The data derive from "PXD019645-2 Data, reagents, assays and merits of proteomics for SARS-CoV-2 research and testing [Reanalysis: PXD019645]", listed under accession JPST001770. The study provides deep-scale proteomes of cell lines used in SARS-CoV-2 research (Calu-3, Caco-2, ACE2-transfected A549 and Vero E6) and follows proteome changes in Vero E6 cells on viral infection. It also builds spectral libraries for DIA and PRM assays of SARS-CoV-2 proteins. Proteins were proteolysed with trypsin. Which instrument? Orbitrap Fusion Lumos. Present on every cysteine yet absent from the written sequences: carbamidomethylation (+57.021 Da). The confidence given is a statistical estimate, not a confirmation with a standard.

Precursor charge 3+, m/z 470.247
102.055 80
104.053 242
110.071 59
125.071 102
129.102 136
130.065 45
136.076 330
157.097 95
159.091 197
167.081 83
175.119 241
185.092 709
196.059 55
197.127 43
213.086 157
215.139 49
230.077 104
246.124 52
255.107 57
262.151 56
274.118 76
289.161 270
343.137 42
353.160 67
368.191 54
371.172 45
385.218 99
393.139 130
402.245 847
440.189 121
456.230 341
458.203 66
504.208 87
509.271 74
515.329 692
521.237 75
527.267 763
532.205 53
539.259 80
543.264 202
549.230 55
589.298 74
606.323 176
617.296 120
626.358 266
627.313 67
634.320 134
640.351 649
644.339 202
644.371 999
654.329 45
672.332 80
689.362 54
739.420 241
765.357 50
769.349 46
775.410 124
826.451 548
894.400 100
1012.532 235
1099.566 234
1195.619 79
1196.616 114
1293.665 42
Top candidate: LKDNYMEILNR [70%] / LKDNYMELLNR [30%]
Leucine and isoleucine cannot be told apart here.
Neutral mass: 1407.719 Da
Peak annotations for the first candidate:
immonium E: 102.06
immonium M: 104.05
immonium Y: 136.08
y1+: 175.12
y2+: 289.16
y3-NH3+: 385.22
internal DNY: 393.14
y3+: 402.25
y4+: 515.33
internal KDNY: 521.24
a5+: 606.32
b5-NH3+: 617.30
y5-H2O+: 626.36
b5+: 634.32
y5+: 644.37
b6+: 765.36
y6+: 775.41
b7+: 894.40